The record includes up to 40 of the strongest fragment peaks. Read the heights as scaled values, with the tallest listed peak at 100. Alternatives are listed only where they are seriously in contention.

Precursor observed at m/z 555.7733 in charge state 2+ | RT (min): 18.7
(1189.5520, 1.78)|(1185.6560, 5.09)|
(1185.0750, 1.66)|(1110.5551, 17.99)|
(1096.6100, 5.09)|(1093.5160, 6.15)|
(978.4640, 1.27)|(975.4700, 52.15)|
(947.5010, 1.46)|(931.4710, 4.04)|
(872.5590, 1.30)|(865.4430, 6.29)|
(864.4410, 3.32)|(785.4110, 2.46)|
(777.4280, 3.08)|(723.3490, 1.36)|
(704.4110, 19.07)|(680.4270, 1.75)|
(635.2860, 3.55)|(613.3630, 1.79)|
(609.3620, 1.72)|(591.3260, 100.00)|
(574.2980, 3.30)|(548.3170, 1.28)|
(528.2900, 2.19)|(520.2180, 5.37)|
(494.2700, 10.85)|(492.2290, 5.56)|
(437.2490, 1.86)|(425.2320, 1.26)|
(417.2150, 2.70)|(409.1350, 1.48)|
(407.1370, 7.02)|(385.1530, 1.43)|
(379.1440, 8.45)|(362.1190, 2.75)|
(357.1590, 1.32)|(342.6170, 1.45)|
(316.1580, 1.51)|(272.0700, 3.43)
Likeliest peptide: YT(-18.01)C(+57.02)LPGYVR (0.85); alternatively none of these (0.15)
Theoretical neutral mass: 1109.5328 Da | Error: -0.7 ppm | Matched intensity: 55% | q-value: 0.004 | Measured neutral mass: 1109.532 Da | Order not fixed by the main ion series: Y1-T2, Y7-R9
Fragment matches: y3+ at 437.25; y4+ at 494.27; y5+ at 591.33; y6+ at 704.41; y7+ at 864.44; b3+ at 407.14; b4+ at 520.22; y5-NH3+ at 574.30; a3+ at 379.14; a4+ at 492.23; int(T(-18.01)C(+57.02)L) at 357.16; int(PGYV) at 417.22

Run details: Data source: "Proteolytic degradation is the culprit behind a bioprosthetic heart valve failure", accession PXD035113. The biological source of the sample is Homo sapiens. Leaflet tissue homogenised in T-PER with protease inhibitors, acetone precipitation, urea, DTT/iodoacetamide, trypsin digestion, C18 ZipTip desalting; nanoUHPLC C18 (Bruker Fifteen column), timsTOF Pro DDA-PASEF, positive mode. Proteolysis: trypsin.